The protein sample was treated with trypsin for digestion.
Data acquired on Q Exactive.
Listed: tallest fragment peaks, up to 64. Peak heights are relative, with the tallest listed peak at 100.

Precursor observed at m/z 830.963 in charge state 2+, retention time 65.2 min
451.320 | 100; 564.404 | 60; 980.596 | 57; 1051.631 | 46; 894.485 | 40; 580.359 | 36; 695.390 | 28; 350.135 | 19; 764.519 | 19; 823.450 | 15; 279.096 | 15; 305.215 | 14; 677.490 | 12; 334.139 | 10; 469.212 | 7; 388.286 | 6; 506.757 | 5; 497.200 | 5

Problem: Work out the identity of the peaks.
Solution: y1 at 451.320; y2 at 564.404; y6 at 980.596; y7 at 1051.631; b3 at 350.135; y4 at 764.519; b2 at 279.096; whole tag at 305.215; y3 at 677.490; internal DAF at 334.139; b4 at 497.200

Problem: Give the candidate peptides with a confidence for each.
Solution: YDAFLASESLIK(+304.21) [99%]